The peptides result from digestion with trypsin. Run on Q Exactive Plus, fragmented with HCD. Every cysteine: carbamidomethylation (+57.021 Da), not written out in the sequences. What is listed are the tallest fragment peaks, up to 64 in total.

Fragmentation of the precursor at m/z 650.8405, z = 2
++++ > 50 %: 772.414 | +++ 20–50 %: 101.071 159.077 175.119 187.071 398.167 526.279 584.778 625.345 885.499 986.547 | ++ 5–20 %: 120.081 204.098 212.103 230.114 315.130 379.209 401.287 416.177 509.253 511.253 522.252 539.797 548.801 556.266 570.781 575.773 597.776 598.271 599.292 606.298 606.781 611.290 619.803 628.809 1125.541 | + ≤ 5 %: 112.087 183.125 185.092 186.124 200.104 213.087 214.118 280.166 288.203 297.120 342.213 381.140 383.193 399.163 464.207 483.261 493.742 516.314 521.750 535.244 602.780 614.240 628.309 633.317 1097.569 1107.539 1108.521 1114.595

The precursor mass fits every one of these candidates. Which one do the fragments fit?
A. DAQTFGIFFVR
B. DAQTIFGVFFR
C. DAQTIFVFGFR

C, sequence DAQTIFVFGFR.

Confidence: very strong
Annotation: 101.071 = Imm-Q; 112.087 = Imm-R-NH3; 120.081 = Imm-F; 159.077 = a2; 175.119 = y1; 187.071 = b2; 200.104 = int. AQ; 212.103 = int. QT-H2O; 230.114 = int. QT; 297.120 = b3-H2O; 315.130 = b3; 379.209 = y3; 398.167 = b4-H2O; 416.177 = b4; 509.253 = y4-NH3; 511.253 = b5-H2O; 526.279 = y4; 548.801 = y9-H2O 2+; 625.345 = y5; 772.414 = y6; 885.499 = y7; 986.547 = y8; 1097.569 = y9-NH3; 1114.595 = y9